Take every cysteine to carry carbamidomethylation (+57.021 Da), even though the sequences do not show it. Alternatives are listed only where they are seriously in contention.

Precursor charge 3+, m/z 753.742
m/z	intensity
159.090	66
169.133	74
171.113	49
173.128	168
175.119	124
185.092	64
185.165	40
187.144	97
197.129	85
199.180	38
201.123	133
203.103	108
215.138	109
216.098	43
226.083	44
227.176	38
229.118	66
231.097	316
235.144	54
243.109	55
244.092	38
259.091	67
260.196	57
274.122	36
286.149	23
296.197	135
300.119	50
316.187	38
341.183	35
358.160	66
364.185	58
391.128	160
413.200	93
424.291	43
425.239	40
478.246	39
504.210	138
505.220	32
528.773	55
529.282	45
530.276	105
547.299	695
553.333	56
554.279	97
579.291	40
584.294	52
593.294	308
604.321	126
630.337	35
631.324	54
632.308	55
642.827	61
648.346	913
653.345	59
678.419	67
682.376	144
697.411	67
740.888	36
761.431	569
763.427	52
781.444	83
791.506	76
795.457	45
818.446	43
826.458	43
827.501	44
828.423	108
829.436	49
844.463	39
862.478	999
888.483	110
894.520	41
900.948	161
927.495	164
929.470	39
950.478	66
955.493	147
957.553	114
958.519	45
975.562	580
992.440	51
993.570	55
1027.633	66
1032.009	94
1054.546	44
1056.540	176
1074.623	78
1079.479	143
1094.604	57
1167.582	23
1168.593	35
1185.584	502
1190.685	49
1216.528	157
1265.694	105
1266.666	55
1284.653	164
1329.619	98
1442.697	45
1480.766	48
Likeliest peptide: TECIKPVVQ[+0.9840]EVLTITPFQR
Reliability: very strong
PTMs: deamidation on Q9
Formula: C101H167N25O31S
Calculated monoisotopic mass: 2258.1981 Da
Backbone bonds with an ion: 14 of 18
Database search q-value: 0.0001
Fragment matches: [(175.119, "y1"), (547.299, "y4"), (648.346, "y5"), (761.431, "y6"), (862.478, "y7"), (975.562, "y8"), (1074.623, "y9"), (231.097, "b2"), (391.128, "b3"), (504.210, "b4"), (632.308, "b5"), (828.423, "b7"), (927.495, "b8"), (1056.540, "b9"), (528.773, "b9^2"), (1185.584, "b10"), (593.294, "b10^2"), (1284.653, "b11"), (642.827, "b11^2"), (286.149, "y2-NH3"), (530.276, "y4-NH3"), (630.337, "y5-H2O"), (631.324, "y5-NH3"), (844.463, "y7-H2O"), (957.553, "y8-H2O"), (584.294, "b10-H2O^2"), (1480.766, "b13-H2O"), (740.888, "b13-H2O^2"), (203.103, "a2"), (169.133, "internal PV-CO"), (187.144, "internal LT-CO"), (197.129, "internal PV"), (201.123, "internal VQ[+0.9840]-CO"), (215.138, "internal LT"), (229.118, "internal VQ[+0.9840]"), (259.091, "internal Q[+0.9840]E"), (274.122, "internal CI"), (296.197, "internal PVV"), (316.187, "internal TIT"), (358.160, "internal VQ[+0.9840]E"), (424.291, "internal KPVV"), (425.239, "internal PVVQ[+0.9840]"), (554.279, "internal PVVQ[+0.9840]E")]

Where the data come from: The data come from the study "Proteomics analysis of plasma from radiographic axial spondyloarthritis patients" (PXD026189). Sample organism: Homo sapiens. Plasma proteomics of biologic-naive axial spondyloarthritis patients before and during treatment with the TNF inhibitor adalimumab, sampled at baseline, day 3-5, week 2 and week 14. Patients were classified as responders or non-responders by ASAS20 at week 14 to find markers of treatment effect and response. For digestion, trypsin was used. Mass spectrometer: Q Exactive HF.